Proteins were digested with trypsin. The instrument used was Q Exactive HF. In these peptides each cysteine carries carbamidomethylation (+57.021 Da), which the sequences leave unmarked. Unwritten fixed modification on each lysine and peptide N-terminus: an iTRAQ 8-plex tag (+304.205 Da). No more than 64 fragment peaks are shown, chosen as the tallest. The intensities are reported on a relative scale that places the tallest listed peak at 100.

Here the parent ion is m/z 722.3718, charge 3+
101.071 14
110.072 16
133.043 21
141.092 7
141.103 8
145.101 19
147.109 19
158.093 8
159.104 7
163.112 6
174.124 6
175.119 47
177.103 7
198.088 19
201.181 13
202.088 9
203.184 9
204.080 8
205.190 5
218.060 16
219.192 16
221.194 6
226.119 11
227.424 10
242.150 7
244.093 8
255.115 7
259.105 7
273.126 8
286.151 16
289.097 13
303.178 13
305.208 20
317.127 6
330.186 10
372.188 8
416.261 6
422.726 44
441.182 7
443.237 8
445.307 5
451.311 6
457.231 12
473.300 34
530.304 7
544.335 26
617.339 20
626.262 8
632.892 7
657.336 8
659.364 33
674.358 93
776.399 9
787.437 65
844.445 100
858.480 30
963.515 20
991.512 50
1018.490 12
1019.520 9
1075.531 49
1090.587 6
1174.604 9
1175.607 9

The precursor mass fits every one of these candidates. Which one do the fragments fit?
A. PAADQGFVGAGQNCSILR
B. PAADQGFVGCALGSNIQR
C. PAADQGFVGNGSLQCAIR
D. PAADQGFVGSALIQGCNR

Answer: B
The matched b and y ions number 11 for A, 16 for B, 11 for C and 11 for D.

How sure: secure
Annotation:
Q immonium	101.07
C(cam) immonium	133.04
y_1-NH3	158.09
y_1	175.12
internal GC	218.06
internal IQ	242.15
internal DQ	244.09
internal GSN	259.11
y_2-NH3	286.15
internal GCA	289.10
y_2	303.18
internal VGC	317.13
internal LGSN	372.19
y_3	416.26
a_2	445.31
b_2	473.30
y_4	530.30
b_3	544.34
y_5	617.34
y_6-NH3	657.34
b_4	659.36
y_6	674.36
b_5	787.44
b_6	844.45
y_8	858.48
a_7	963.52
b_7	991.51
y_10	1075.53
b_8	1090.59
y_11	1174.60
y_11 13C	1175.61